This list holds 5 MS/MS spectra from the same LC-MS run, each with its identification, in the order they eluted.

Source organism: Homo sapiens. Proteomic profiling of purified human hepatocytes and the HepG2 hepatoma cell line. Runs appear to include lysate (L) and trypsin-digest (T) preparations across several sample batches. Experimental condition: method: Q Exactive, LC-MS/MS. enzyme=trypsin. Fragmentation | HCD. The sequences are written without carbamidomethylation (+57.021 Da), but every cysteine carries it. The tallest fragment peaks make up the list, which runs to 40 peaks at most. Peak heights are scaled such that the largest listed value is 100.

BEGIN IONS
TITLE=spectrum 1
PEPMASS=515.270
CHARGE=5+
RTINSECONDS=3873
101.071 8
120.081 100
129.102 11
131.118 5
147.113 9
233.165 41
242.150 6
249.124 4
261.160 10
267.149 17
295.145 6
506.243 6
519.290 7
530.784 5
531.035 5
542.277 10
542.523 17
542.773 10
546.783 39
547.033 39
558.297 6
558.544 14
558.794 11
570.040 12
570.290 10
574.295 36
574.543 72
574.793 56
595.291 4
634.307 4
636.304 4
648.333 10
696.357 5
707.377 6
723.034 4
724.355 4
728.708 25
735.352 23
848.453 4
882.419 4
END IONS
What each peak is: 101.07 -> Imm-Q; 120.08 -> Imm-F; 129.10 -> y1-H2O; 147.11 -> y1; 233.17 -> a2; 261.16 -> b2; 519.29 -> y4; 648.33 -> y5; 696.36 -> y18³⁺; 728.71 -> y19³⁺; 848.45 -> y7
Ranking:
1. FLQPGSPRKPPM[Oxidation]DEKSLEESRK: probable, 90%
Mods: oxidation on M12; Residues whose order the peaks leave open: F1-L2, G5-K15, S16-L17, E19-R21

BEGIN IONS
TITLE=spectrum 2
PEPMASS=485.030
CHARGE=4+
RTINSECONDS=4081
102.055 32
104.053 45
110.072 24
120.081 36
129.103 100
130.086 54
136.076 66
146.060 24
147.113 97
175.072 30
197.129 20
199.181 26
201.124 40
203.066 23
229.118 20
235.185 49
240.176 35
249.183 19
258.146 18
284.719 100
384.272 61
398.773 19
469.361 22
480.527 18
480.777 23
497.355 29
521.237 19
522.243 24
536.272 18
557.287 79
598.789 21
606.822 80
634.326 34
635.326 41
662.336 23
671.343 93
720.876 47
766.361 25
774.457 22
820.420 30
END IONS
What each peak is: 102.06 -> Imm-E; 120.08 -> b2-NH3²⁺; 129.10 -> y1-H2O; 130.09 -> y1-NH3; 147.11 -> y1; 201.12 -> int(VE-CO); 229.12 -> int(VE); 240.18 -> b4-H2O²⁺; 249.18 -> b4²⁺; 258.15 -> y2-H2O; 384.27 -> b3; 469.36 -> a4; 480.53 -> precursor-H2O⁴⁺; 480.78 -> precursor-NH3⁴⁺; 497.36 -> b4; 557.29 -> y10²⁺; 606.82 -> y11²⁺; 662.34 -> y12-H2O²⁺; 671.34 -> y12²⁺; 720.88 -> y13²⁺; 774.46 -> b14²⁺
Ranking:
1. RVKIVEVGPRDGLQNEK: probable, 90%
Mods: none; Residues whose order the peaks leave open: R1-K3, G8-Q14, N15-E16

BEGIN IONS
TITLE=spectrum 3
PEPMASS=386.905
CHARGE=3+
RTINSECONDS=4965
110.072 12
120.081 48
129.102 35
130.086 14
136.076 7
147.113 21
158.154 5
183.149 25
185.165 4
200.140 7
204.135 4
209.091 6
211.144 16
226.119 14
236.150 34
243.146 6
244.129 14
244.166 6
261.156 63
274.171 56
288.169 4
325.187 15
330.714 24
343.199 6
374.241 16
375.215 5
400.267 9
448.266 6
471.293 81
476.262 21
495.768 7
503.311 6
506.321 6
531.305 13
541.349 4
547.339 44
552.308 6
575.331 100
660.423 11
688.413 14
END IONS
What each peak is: 120.08 -> Imm-F; 129.10 -> y1-H2O; 130.09 -> y1-NH3; 147.11 -> y1; 183.15 -> int(IP-CO); 211.14 -> int(IP); 236.15 -> y4²⁺; 243.15 -> y2-H2O; 244.13 -> y2-NH3; 261.16 -> y2; 288.17 -> b5²⁺; 325.19 -> int(PIN); 374.24 -> y3; 375.22 -> b3; 448.27 -> a4; 471.29 -> y4; 476.26 -> b4; 506.32 -> y9²⁺; 547.34 -> a5; 575.33 -> b5; 660.42 -> a6; 688.41 -> b6
Ranking:
1. FARTVIPINK: confident, 99%
Mods: none; Residues whose order the peaks leave open: A2-R3

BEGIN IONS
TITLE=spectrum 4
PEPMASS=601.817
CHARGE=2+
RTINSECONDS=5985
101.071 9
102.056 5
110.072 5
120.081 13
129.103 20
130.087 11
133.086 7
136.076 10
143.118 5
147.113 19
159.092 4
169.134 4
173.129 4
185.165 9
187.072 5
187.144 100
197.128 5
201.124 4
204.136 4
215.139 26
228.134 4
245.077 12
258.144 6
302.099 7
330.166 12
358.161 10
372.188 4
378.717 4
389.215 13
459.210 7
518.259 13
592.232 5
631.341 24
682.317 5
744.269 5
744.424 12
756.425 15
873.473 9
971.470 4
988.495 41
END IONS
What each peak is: 101.07 -> Imm-Q; 102.06 -> Imm-E; 129.10 -> y1-H2O; 130.09 -> y1-NH3; 147.11 -> y1; 187.14 -> a2; 197.13 -> b2-H2O; 215.14 -> b2; 245.08 -> int(DE); 258.14 -> y2-NH3; 330.17 -> b3; 358.16 -> int(LDE); 372.19 -> y3-NH3; 389.22 -> y3; 459.21 -> b4; 518.26 -> y4; 631.34 -> y5; 744.42 -> y6; 873.47 -> y7; 971.47 -> y8-NH3; 988.50 -> y8
Ranking:
1. TLDEILENQK: confident, 99%
Mods: none; Residues whose order the peaks leave open: T1-L2, N8-Q9

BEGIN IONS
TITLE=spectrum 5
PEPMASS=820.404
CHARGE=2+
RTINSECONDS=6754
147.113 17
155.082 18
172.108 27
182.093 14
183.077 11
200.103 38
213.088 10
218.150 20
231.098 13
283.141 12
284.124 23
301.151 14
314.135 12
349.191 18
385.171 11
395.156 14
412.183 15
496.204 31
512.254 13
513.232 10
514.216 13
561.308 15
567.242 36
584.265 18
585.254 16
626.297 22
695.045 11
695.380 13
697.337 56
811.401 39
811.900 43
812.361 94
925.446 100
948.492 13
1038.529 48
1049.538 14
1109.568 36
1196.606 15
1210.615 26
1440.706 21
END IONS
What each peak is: 147.11 -> y1; 172.11 -> a2; 182.09 -> b2-H2O; 183.08 -> b2-NH3; 200.10 -> b2; 213.09 -> int(TE-H2O); 218.15 -> y2; 231.10 -> int(TE); 283.14 -> b3-H2O; 284.12 -> b3-NH3; 301.15 -> b3; 349.19 -> y3; 412.18 -> b4-H2O; 512.25 -> y4; 513.23 -> b5-H2O; 514.22 -> b5-NH3; 584.27 -> b6-H2O; 585.25 -> b6-NH3; 626.30 -> y5; 697.34 -> y6; 811.40 -> precursor-H2O²⁺; 811.90 -> precursor-H2O²⁺ iso1; 812.36 -> y7; 925.45 -> y8; 1038.53 -> y9; 1109.57 -> y10; 1210.62 -> y11; 1440.71 -> y13
Ranking:
1. QATETAILN[Deamidated]ANYMAK: confident, 99%
Mods: deamidation on N9; Residues whose order the peaks leave open: Q1-A2